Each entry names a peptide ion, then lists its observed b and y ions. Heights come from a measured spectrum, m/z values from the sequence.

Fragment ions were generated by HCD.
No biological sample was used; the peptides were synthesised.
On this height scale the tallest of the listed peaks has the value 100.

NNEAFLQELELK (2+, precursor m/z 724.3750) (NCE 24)
<pre>
(147.113, 12) = y1
(229.093, 68) = b2
(260.197, 19) = y2
(358.136, 60) = b3
(389.239, 20) = y3
(429.173, 39) = b4
(436.758, 1) = y7^2
(502.324, 12) = y4
(510.292, 2) = y8^2
(545.811, 1) = y9^2
(576.241, 14) = b5
(610.332, 2) = y10^2
(631.366, 21) = y5
(667.354, 5) = y11^2
(689.325, 8) = b6
(759.425, 48) = y6
(817.384, 3) = b7
(872.509, 73) = y7
(946.427, 4) = b8
(1019.577, 100) = y8
(1059.510, 4) = b9
(1090.614, 95) = y9
(1188.553, 4) = b10
(1219.657, 45) = y10
(1301.637, 2) = b11
(1333.700, 1) = y11
</pre>

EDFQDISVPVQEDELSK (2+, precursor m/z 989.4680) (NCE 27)
<pre>
(245.077, 4) = b2
(392.145, 3) = b3
(476.271, 3) = y4
(591.298, 4) = y5
(635.231, 13) = b5
(720.341, 6) = y6
(748.315, 5) = b6
(848.400, 4) = y7
(1044.521, 100) = y9
(1143.589, 13) = y10
(1230.621, 43) = y11
(1343.705, 10) = y12
(1458.732, 10) = y13
</pre>

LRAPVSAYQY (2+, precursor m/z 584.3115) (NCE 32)
<pre>
(182.081, 33) = y1
(270.192, 3) = b2
(310.140, 9) = y2
(312.695, 2) = b6^2
(341.230, 3) = b3
(348.214, 10) = b7^2
(429.745, 3) = b8^2
(438.282, 1) = b4
(473.203, 1) = y3
(493.775, 1) = b9^2
(537.351, 13) = b5
(624.383, 17) = b6
(695.420, 100) = b7
(827.393, 1) = y7
(858.483, 45) = b8
(986.542, 16) = b9
</pre>

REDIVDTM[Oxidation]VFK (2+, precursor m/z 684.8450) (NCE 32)
<pre>
(147.113, 100) = y1
(294.181, 89) = y2
(393.250, 18) = y3
(415.206, 14) = b7^2
(542.273, 34) = y9^2
(613.330, 22) = b5
(641.333, 21) = y5
(728.357, 81) = b6
(829.405, 19) = b7
(976.440, 27) = b8
(1075.509, 20) = b9
(1083.539, 30) = y9
</pre>

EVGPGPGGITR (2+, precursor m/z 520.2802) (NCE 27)
<pre>
(175.119, 8) = y1
(229.118, 9) = b2
(276.167, 6) = y2
(286.140, 3) = b3
(300.677, 20) = y6^2
(329.188, 11) = y7^2
(377.714, 71) = y8^2
(389.251, 3) = y3
(406.225, 100) = y9^2
(440.214, 1) = b5
(446.272, 8) = y4
(455.759, 4) = y10^2
(503.294, 9) = y5
(600.346, 48) = y6
(657.368, 32) = y7
(754.421, 21) = y8
(811.442, 46) = y9
</pre>